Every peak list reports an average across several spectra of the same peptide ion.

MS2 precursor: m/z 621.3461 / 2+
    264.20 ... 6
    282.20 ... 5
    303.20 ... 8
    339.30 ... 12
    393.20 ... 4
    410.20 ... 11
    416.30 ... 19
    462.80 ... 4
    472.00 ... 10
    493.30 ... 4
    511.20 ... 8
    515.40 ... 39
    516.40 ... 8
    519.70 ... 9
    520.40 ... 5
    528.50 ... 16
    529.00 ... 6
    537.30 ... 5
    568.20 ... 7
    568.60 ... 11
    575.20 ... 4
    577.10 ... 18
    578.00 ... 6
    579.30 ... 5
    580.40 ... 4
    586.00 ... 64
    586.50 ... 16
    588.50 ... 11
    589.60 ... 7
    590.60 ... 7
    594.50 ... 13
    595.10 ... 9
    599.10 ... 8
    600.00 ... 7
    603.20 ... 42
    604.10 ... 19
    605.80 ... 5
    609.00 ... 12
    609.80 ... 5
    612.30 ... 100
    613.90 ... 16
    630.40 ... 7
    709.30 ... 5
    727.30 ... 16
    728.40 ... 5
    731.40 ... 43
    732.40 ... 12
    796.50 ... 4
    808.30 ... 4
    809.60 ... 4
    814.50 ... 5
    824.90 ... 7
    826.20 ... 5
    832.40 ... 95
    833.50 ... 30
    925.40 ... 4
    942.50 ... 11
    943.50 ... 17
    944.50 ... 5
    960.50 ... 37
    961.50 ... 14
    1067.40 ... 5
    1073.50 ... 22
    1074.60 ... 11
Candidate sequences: {"APLQTTDVLQR": "very strong, 99%"}
PTMs: none
Formula: C53H92N16O18
Monoisotopic mass: 1240.6776 Da
Protein: Fimbrin (fim1, O59945)
Organism: Schizosaccharomyces pombe
Residues whose order the peaks leave open: none
Assignments:
* 832.40 = y7
* 586.00 = y10++
* 731.40 = y6
* 515.40 = y4
* 960.50 = y8
* 833.50 = y7 isotope
* 1073.50 = y9
* 416.30 = y3
* 943.50 = y8-NH3
* 727.30 = b7
* 961.50 = y8 isotope
* 732.40 = y6 isotope
* 410.20 = b4
* 1074.60 = y9 isotope
* 942.50 = y8-H2O
* 511.20 = b5
* 516.40 = y4 isotope
* 303.20 = y2
* 630.40 = y5
* 264.20 = b3-H2O
* 728.40 = b7 isotope
* 814.50 = y7-H2O
* 282.20 = b3
* 944.50 = y8-NH3 isotope
* 537.30 = y9++
* 709.30 = b7-H2O
* 1067.40 = b10
* 493.30 = b5-H2O
* 808.30 = b8-H2O
* 393.20 = b4-NH3

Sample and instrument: The analysed material came from Schizosaccharomyces pombe. Fragmentation method: CID. The fragment scans are low resolution (about ±0.5 m/z).